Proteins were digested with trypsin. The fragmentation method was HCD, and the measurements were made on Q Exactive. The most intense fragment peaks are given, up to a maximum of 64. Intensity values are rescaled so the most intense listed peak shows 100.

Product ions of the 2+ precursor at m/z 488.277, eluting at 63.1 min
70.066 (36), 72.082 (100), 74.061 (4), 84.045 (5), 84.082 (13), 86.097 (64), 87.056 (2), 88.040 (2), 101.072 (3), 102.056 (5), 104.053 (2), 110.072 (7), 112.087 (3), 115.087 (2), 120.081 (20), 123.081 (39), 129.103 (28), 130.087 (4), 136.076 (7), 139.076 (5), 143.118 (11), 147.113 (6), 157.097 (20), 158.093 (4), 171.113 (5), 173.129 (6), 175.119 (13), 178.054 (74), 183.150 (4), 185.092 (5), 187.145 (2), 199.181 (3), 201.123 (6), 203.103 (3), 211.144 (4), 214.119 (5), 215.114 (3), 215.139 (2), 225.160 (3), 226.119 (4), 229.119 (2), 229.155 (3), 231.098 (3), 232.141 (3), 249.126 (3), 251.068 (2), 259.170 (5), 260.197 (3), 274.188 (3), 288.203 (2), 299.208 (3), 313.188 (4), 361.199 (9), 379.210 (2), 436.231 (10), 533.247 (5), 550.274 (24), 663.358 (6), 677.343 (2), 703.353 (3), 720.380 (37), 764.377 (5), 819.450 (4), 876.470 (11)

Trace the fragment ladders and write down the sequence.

Taking the precursor at m/z 488.277 with its charge of 2+, we get a neutral mass of 974.539 Da.

Reading the y ions from the C-terminus, with water plus a proton (19.018) as the start:
y1 175.119: +156.101 = R
y2 232.141: +57.022 = G
y3 379.210: +147.069 = F
y4 436.231: +57.021 = G
y5 550.274: +114.043 = N
y6 663.358: +113.084 = L/I
y7 720.380: +57.022 = G
y8 819.450: +99.070 = V
y9 876.470: +57.020 = G
Mass difference, last y ion to MH+: 99.08 = V

b series, N-terminal residue first, counted from a proton (1.007):
b 157.097: +156.090 = a gap (could be R, or G + V, in either order)
b 313.188: +156.091 = a gap (could be R, or G + V, in either order)

The matched sequence, VGVGINGFGR, has a theoretical mass of 974.530 Da. These steps cannot tell L from I.

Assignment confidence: 90%
Matched peaks: 72.08: immonium V | 86.10: immonium L/I | 87.06: immonium N | 112.09: immonium R-NH3 | 120.08: immonium F | 129.10: a2 | 143.12: int GI-CO | 157.10: b2 | 158.09: y1-NH3 | 171.11: int GI | 175.12: y1 | 214.12: int GVG | 215.11: y2-NH3 | 232.14: y2 | 313.19: b4 | 361.20: y3-H2O | 379.21: y3 | 436.23: y4 | 533.25: y5-NH3 | 550.27: y5 | 663.36: y6 | 703.35: y7-NH3 | 720.38: y7 | 819.45: y8 | 876.47: y9